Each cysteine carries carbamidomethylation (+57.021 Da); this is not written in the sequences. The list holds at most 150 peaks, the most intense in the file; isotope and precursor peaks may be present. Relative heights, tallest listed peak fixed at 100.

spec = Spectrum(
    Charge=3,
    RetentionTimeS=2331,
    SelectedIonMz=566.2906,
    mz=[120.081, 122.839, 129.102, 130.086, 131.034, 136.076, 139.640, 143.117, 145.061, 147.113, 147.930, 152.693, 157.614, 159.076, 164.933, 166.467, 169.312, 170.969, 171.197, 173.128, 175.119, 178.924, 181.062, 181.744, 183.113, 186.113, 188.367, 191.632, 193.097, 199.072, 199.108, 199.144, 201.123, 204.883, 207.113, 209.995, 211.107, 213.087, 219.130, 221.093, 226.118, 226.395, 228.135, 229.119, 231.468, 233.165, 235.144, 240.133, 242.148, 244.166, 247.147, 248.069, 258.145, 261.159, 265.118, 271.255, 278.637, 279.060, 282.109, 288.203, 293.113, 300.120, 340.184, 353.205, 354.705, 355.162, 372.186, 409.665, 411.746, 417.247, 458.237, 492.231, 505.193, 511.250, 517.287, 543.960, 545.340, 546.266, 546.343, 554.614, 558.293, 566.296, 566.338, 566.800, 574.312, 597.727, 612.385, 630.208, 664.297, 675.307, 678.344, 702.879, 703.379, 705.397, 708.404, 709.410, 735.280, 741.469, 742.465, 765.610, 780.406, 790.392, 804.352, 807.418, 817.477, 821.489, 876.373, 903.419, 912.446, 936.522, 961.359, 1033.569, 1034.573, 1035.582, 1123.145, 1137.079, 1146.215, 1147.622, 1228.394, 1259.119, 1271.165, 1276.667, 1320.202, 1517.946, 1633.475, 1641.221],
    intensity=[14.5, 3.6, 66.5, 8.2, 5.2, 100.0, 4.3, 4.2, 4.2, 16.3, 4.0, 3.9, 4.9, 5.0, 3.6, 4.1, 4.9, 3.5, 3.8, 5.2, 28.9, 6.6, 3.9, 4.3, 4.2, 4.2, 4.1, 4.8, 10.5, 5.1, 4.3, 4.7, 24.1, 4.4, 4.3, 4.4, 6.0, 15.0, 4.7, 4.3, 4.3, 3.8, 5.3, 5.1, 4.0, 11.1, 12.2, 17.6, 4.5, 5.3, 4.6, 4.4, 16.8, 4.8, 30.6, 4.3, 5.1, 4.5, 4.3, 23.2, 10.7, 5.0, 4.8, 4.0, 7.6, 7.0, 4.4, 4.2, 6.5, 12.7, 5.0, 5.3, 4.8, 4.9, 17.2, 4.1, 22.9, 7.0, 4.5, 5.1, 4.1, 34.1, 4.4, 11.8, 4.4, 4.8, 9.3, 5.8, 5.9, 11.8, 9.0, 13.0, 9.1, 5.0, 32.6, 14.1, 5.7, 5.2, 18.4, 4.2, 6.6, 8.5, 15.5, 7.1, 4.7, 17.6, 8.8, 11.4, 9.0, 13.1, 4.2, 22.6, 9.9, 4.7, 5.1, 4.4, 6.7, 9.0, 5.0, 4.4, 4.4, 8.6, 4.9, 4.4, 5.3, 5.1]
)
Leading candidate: YEKENPDIYKELR - 99%
Mods: none
Elemental formula: C76H117N19O25
Precursor error: +1.9 ppm
Explained intensity: 38%
Bond coverage: 11 of 12
Precursor neutral mass: 1695.850 Da
Annotation: 175.119 -> y1, 288.203 -> y2, 417.247 -> y3, 545.340 -> y4, 708.404 -> y5, 354.705 -> y5++, 821.489 -> y6, 936.522 -> y7, 1033.569 -> y8, 517.287 -> y8++, 1147.622 -> y9, 574.312 -> y9++, 1276.667 -> y10, 702.879 -> y11++, 293.113 -> b2, 211.107 -> b3++, 664.297 -> b5, 876.373 -> b7, 265.118 -> a2, 372.186 -> internal KEN, 136.076 -> imm Y, 546.343 -> y4 13C, 703.379 -> y11++ 13C, 709.410 -> y5 13C, 1034.573 -> y8 13C, 1035.582 -> y8 13C2

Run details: Origin (species): Homo sapiens. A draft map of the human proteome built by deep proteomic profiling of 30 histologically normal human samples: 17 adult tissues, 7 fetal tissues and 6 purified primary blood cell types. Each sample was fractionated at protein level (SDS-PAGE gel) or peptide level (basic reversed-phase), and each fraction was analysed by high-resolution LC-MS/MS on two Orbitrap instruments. Ions fragmented via HCD.